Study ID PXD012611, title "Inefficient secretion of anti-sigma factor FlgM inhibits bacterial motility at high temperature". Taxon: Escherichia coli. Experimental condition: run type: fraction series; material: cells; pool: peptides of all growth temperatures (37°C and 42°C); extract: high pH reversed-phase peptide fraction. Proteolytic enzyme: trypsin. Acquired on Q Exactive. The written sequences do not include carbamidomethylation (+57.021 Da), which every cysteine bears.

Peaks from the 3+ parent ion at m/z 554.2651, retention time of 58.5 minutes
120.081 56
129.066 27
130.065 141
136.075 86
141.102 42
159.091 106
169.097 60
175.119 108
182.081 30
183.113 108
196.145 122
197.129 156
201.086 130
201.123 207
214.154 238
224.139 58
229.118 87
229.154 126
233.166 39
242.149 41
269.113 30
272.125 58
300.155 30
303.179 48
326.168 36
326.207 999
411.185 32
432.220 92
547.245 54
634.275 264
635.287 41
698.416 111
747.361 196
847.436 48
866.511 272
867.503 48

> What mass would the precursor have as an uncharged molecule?
The m/z less the proton mass (1.00728), all multiplied by 3, is 1659.773 Da.

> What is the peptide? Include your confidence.
EVAEAWEVLSDEQR
Confidence: confident, 99%

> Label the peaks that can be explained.
159.091 [imm(W)]; 175.119 [y1]; 201.123 [a2]; 229.118 [b2]; 272.125 [internal AEA]; 300.155 [b3]; 303.179 [y2]; 411.185 [b4-H2O]; 432.220 [y3]; 547.245 [y4]; 634.275 [y5]; 747.361 [y6]

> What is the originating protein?
Curved DNA-binding protein (cbpA, Q7AFV7), residues 48 to 61.

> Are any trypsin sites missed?
Zero missed sites.